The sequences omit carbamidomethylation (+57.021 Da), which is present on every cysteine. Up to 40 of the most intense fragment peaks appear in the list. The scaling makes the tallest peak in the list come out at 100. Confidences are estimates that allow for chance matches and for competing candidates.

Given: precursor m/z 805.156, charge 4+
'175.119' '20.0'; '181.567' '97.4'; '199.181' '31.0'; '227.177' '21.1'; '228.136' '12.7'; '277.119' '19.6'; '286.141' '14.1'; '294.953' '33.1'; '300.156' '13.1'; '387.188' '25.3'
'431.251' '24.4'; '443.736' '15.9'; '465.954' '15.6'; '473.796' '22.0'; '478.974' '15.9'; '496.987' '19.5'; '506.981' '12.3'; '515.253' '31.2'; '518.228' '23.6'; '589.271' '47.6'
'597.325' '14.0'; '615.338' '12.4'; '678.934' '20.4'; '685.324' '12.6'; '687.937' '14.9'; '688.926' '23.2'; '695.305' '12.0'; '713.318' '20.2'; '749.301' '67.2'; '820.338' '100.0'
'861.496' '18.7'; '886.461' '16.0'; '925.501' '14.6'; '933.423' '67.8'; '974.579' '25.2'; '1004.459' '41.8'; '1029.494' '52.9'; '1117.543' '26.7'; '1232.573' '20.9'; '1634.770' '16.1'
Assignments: 175.119 is y1+, 589.271 is y5+, 749.301 is y6+, 820.338 is y7+, 933.423 is y8+, 1004.459 is y9+, 1117.543 is y10+, 1232.573 is y11+, 1634.770 is y14+, 227.177 is b2+, 615.338 is b6+, 597.325 is b6-H2O+, 925.501 is b9-H2O+, 199.181 is a2+, 228.136 is int. LN, 286.141 is int. K(ac)D, 300.156 is int. DLA, 387.188 is int. TK(ac)D, 518.228 is int. MTK(ac)D
Peptide: ILESATLNTVQQDGIMTK(ac)DLALACGNNER, 0.90
Modified residues: acetylation on K18
Formula: C133H225N39O49S2
Calculated monoisotopic mass: 3216.5755 Da
Matched intensity: 53%
Backbone bonds with an ion: 11 of 28
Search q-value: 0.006
Protein: Isocitrate dehydrogenase [NADP], mitochondrial (IDP1, P21954)
Species: Saccharomyces cerevisiae
Order taken from the database: E3-T6, L7-I15, M16-K18, G25-E28

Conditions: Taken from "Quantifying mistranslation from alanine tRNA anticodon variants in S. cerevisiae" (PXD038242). The specimen is from Saccharomyces cerevisiae. Experimental condition: material: cells; medium: medium lacking leucine and uracil. Digestion: trypsin. These are HCD spectra acquired on Orbitrap Eclipse.